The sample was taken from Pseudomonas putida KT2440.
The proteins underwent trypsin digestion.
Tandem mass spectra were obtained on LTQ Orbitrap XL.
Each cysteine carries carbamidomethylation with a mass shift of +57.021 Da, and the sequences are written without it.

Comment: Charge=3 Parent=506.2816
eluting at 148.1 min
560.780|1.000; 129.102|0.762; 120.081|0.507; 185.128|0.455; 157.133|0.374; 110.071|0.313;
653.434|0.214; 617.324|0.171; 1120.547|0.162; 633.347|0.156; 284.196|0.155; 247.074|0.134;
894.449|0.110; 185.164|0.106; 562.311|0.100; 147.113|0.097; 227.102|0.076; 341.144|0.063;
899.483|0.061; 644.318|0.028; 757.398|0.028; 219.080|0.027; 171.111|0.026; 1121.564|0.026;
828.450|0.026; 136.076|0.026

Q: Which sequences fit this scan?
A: LAVLPENFAAMGRK - firm, 99%

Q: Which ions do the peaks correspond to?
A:
* 120.08 = immonium F
* 129.10 = y1-H2O
* 147.11 = y1
* 157.13 = a2
* 171.11 = int(AV)
* 185.13 = b2
* 227.10 = int(PE)
* 284.20 = b3
* 341.14 = int(PEN)
* 560.78 = y10²⁺
* 562.31 = y5
* 617.32 = y11²⁺
* 633.35 = y6
* 1120.55 = y10

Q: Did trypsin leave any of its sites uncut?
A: 1 missed, following R13.

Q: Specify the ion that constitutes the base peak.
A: What appears at m/z 560.780 is y10²⁺, namely the last 10 residues (PENFAAMGRK), charge 2+.